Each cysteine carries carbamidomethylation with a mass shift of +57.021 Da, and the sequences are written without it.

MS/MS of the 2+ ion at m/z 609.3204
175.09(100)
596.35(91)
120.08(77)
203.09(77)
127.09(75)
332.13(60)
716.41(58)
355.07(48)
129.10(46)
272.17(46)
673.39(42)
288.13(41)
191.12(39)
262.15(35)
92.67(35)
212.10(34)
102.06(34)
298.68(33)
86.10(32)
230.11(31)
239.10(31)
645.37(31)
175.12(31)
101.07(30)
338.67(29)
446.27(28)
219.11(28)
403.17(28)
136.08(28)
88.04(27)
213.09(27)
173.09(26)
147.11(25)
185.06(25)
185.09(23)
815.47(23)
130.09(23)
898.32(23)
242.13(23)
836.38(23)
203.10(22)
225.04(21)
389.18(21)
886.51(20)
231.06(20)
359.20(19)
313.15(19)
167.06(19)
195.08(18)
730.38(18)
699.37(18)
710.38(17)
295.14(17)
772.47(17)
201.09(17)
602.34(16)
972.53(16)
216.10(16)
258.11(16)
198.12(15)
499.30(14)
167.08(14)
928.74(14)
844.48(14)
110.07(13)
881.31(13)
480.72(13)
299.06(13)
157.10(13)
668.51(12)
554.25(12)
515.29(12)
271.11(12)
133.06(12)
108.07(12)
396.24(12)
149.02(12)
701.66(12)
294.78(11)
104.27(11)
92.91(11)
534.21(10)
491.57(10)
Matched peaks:
147.11: y(1) +K
446.27: y(4) +GK[Carbamyl]A
645.37: y(6) +AQ
716.41: y(7) +A
815.47: y(8) +V
886.51: y(9) +A
203.09: b(2) +AM
332.13: b(3) +E
403.17: b(4) +A
129.10: y(1)-H2O
130.09: y(1)-NH3
175.09: a(2)
101.07: imm Q
102.06: imm E
Sequences that fit:
1) AMEAVAAQGK[Carbamyl]AK, very likely, 90%
Mods: carbamylation on K10
Elemental formula: C50H88N16O17S
Precursor mass error: +2.3 ppm
Explained intensity: 26%
Order not shown by the fragments: A1-M2, A7-Q8, G9-A11

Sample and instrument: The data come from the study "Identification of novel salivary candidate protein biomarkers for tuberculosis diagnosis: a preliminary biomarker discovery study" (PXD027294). organism=Homo sapiens. The sample: material: saliva. Digestion enzyme: trypsin. Data were collected with HCD fragmentation on Q Exactive.